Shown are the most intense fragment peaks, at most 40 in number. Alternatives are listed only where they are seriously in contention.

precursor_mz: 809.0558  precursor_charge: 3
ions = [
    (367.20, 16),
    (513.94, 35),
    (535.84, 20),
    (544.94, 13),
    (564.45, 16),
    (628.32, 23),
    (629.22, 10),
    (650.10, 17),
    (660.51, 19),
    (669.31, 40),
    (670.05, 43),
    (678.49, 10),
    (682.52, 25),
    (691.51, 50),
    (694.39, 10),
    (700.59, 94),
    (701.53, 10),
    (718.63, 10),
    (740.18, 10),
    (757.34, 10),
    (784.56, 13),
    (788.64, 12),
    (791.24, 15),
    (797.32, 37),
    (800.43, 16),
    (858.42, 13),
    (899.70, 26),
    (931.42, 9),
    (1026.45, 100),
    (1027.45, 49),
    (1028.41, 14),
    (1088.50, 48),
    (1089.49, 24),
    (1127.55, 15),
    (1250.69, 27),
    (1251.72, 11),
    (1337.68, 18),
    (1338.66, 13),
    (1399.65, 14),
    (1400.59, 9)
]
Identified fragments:
* 628.32 = y5
* 757.34 = y6
* 858.42 = y7
* 1026.45 = y9
* 513.94 = y9(2+)
* 1127.55 = y10
* 564.45 = y10(2+)
* 1337.68 = y12
* 669.31 = y12(2+)
* 1088.50 = b10
* 544.94 = b10(2+)
* 650.10 = b12(2+)
* 1399.65 = b13
* 700.59 = b13(2+)
* 784.56 = b15(2+)
* 899.70 = b17(2+)
* 660.51 = y12-18(2+)
* 691.51 = b13-18(2+)
* 629.22 = y5 isotope
* 1027.45 = y9 isotope
* 1089.49 = b10 isotope
* 1338.66 = y12 isotope
* 1400.59 = b13 isotope
Best candidate: DLSRDPSESTPLTPATEPLHDF (prob. 0.90)
Molecular formula: C105H161N27O39; Protein match: Arylsulfatase F (ARSF, P54793); Protein positions: 508-529; Protein's organism: Homo sapiens

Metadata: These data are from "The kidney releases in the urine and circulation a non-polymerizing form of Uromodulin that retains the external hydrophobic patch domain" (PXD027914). Organism of origin: Homo sapiens. Experimental condition: method: Orbitrap Fusion Lumos, chymotrypsin digest, CID. Proteins were cut into peptides with chymotrypsin. The method of fragmentation was CID. Low-resolution MS/MS; allow 0.5 m/z on fragment masses.